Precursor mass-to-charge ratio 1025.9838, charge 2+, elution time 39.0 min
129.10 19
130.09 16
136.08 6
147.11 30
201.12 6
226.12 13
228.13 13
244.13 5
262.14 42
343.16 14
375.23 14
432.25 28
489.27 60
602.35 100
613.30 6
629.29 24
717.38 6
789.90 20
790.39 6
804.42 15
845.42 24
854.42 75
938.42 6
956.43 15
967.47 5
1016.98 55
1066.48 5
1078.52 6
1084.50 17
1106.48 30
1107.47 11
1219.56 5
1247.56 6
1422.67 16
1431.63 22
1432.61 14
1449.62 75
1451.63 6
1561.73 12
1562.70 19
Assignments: 129.10 -> y1-H2O+, 130.09 -> y1-NH3+, 136.08 -> Imm-Y, 147.11 -> y1+, 201.12 -> a2+, 228.13 -> int. IGG, 244.13 -> y2-H2O+, 262.14 -> y2+, 343.16 -> int. DIGG, 375.23 -> y3+, 432.25 -> y4+, 489.27 -> y5+, 602.35 -> y6+, 629.29 -> b5+, 717.38 -> y7+, 789.90 -> y14++, 804.42 -> y8+, 845.42 -> y15-H2O++, 854.42 -> y15++, 938.42 -> b8-H2O+, 956.43 -> b8+, 967.47 -> y9+, 1016.98 -> precursor-H2O++, 1066.48 -> b9-H2O+, 1084.50 -> b9+, 1219.56 -> a10+, 1247.56 -> b10+, 1422.67 -> y13+, 1432.61 -> b12-NH3+, 1449.62 -> b12+, 1562.70 -> b13+
Likeliest peptide: EVDERPTEQYSDIGGLDK
Probability: 0.99
Modified residues: none | Theoretical neutral mass: 2049.9491 Da | Cleavages seen: 13 of 17 | Taxon: Homo sapiens

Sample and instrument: The sample originates from Homo sapiens. MS/MS fragmentation: HCD.